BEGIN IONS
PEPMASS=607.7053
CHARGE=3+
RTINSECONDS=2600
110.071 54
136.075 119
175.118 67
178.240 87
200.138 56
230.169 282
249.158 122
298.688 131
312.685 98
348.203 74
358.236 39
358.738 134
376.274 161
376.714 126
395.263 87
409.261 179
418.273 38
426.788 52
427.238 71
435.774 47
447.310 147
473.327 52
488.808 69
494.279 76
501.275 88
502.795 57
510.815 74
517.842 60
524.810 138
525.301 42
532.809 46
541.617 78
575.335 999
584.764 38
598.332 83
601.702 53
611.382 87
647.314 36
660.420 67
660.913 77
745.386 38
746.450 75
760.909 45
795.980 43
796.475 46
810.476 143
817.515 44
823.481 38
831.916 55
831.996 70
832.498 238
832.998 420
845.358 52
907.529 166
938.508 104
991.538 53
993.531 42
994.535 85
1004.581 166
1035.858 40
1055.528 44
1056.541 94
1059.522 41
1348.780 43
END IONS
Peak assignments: [(175.118, "y1"), (501.275, "y5"), (810.476, "y8"), (907.529, "y9"), (1004.581, "y10"), (502.795, "y10 2+"), (358.738, "b2 2+"), (817.515, "b3"), (409.261, "b3 2+"), (611.382, "b7 2+"), (660.913, "b8 2+"), (494.279, "y10-NH3 2+"), (601.702, "precursor-H2O 3+"), (230.169, "cleaved tag")]
Candidate peptides:
- [+229.1629]-K[+229.1629]ETPPPLVPSAAR, 0.99
Modifications: a TMT 6/10/11-plex tag on the N-terminus and a TMT 6/10/11-plex tag on K1 | Error: +0.8 ppm | Explained intensity: 25% | Backbone bonds with an ion: 7 of 12 | Taxon: Felis catus | Observed mass: 1820.094 Da | Order not fixed by the main ion series: K1-E2, P6-L7, P9-A12

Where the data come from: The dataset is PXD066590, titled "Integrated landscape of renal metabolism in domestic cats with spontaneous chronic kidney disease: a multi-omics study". The sample was sourced from Felis catus. Sample details: material: kidney cortex. Digestion enzyme: trypsin. Mass spectrometer used: Orbitrap Fusion Lumos.